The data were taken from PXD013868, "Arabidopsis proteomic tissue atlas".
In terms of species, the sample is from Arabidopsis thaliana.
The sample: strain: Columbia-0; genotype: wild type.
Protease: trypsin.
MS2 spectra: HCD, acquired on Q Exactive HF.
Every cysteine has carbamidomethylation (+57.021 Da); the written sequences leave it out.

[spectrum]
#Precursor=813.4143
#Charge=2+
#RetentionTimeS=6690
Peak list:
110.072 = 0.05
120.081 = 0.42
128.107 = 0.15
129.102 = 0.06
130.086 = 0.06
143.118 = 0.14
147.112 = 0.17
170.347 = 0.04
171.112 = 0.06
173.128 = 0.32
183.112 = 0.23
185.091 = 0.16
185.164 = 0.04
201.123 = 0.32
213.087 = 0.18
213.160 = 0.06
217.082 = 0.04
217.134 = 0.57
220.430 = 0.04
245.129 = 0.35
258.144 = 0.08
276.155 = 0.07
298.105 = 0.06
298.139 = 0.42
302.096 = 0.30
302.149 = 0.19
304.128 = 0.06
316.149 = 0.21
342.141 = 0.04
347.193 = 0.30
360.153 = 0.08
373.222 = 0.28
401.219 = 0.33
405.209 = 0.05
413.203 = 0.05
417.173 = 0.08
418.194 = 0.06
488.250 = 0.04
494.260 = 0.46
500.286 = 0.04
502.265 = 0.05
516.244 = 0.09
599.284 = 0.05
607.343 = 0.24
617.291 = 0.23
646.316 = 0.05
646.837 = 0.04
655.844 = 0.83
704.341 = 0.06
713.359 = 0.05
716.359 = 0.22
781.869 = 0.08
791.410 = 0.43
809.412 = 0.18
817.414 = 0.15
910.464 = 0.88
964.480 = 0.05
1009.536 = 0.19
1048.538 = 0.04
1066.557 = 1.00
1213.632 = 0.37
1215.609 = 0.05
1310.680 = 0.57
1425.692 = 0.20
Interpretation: VTDPFGVTW(+15.99)IFAEK - highly likely
Modifications: oxidation on W9
Elemental formula: C78H112N16O22
Calculated mass: 1624.8137 Da
Precursor error: +0.2 ppm
Share of listed intensity explained: 87%
Bond coverage: 12 of 13
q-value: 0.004
Precursor neutral mass: 1624.814 Da
Order not shown by the fragments: V1-T2
Annotated peaks:
1066.56	y9
910.46	y7
655.84	y11^2+
217.13	PF-CO internal
1310.68	y11
494.26	y4
791.41	y6-H2O
298.14	b3-H2O
120.08	Imm-F
1213.63	y10
245.13	PF internal
401.22	PFGV internal
201.12	b2
173.13	a2
347.19	y3
607.34	y5
183.11	b2-H2O
617.29	b6
716.36	b7
316.15	b3
1425.69	y12
1009.54	y8
302.15	PFG internal
213.09	DP internal
809.41	y6
147.11	y1
185.09	DP-CO internal
817.41	b8
417.17	DPFG internal
360.15	DPF internal
258.14	y2-H2O
276.16	y2
129.10	y1-H2O
130.09	y1-NH3
704.34	PFGVTW(+15.99) internal
304.13	TW(+15.99) internal
502.27	PFGVT internal
599.28	b6-H2O
713.36	y12^2+
413.20	b4
405.21	FGVT internal
1048.54	y9-H2O
646.84	y11-H2O^2+
217.08	TD internal